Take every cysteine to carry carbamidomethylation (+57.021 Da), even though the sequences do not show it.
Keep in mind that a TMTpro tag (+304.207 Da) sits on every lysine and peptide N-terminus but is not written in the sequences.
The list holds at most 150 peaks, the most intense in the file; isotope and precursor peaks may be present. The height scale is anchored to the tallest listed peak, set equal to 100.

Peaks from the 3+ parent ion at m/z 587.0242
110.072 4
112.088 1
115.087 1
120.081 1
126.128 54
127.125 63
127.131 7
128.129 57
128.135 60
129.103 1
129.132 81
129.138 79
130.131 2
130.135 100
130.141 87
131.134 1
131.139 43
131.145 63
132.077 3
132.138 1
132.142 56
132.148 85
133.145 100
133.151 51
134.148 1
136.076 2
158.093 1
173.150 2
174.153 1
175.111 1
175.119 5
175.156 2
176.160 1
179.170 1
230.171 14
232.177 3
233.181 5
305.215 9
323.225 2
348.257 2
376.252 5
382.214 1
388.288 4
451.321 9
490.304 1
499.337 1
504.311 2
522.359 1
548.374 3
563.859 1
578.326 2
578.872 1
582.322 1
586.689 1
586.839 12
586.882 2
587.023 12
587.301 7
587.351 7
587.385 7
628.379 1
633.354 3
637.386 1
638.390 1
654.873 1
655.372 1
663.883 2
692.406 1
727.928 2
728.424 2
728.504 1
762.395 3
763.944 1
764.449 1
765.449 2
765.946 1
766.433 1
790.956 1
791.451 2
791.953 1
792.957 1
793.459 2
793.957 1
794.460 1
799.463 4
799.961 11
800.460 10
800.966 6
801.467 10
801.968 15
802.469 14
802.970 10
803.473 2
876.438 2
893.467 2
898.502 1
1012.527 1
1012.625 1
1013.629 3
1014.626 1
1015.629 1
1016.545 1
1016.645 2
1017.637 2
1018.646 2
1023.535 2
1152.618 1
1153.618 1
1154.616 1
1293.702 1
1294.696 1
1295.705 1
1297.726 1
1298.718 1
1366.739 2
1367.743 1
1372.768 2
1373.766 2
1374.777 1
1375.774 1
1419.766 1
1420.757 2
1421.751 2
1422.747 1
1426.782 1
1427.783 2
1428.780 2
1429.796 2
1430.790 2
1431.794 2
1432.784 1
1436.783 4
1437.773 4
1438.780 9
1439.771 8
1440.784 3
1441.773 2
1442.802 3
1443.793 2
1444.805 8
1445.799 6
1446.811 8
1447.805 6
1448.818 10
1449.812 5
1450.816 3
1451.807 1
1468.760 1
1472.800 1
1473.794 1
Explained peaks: 126.128 = reporter ion, 127.125 = reporter ion, 127.131 = reporter ion, 128.129 = reporter ion, 128.135 = reporter ion, 129.132 = reporter ion, 129.138 = reporter ion, 130.131 = reporter ion, 130.135 = reporter ion, 130.141 = reporter ion, 131.134 = reporter ion, 131.139 = reporter ion, 131.145 = reporter ion, 132.138 = reporter ion, 132.142 = reporter ion, 132.148 = reporter ion, 133.145 = reporter ion, 133.151 = reporter ion, 134.148 = reporter ion, 305.215 = cleaved tag, 348.257 = a1, 376.252 = b1, 451.321 = y1, 499.337 = y3(2+), 504.311 = b2, 563.859 = y4(2+), 587.023 = prec(3+), 628.379 = y5(2+), 633.354 = b3, 654.873 = b6(2+), 655.372 = b6(2+) iso1, 692.406 = y6(2+), 762.395 = b4, 876.438 = b5
Candidate sequences:
  AQEENKK | 90%
Formula: C58[13C]21H134N14[15N]6O23; Calculated mass: 1758.0457 Da; Share of listed intensity explained: 75%; Bond coverage: 6 of 6; Species: Homo sapiens; Neutral mass: 1758.051 Da; Residues whose order the peaks leave open: none

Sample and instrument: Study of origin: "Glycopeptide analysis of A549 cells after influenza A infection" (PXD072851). Sample details: organism: Homo sapiens; influenza A virus; strain: A549; material: cells; fraction: F13. The proteins were cleaved with trypsin. These are HCD spectra.